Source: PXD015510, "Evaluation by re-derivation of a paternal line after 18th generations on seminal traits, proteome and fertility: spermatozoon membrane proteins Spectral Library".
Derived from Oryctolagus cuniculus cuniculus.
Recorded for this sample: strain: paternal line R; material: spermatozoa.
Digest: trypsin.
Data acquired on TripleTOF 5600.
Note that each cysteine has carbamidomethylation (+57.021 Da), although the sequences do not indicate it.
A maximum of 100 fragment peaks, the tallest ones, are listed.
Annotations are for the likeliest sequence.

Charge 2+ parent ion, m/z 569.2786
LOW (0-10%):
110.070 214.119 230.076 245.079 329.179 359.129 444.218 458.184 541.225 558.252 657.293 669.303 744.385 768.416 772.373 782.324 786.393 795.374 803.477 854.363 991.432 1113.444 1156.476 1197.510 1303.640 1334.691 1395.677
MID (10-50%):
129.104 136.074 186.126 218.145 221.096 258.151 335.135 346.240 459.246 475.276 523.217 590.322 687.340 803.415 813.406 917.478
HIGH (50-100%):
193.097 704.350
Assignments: 193.097 a2, 704.350 y6, 136.074 Imm-Y, 917.478 y8, 590.322 y5, 335.135 b3, 687.340 y6-NH3, 346.240 y3, 459.246 y8++, 803.415 y7, 221.096 b2, 245.079 int DE, 214.119 int NV, 230.076 int ND, 786.393 y7-NH3, 991.432 b9
Peptide call: GYNVNDEKAK
Confidence: 99%
Modified residues: none
Chemical formula: C48H76N14O18
Calculated monoisotopic mass: 1136.5462 Da
Precursor mass error: -3.1 ppm
Explained intensity: 63%
Bond coverage: 6 of 9
Protein match: Brain abundant membrane attached signal protein 1 (BASP1, A0A5F9CFU9)
Protein positions: 30-39
Precursor neutral mass: 1136.543 Da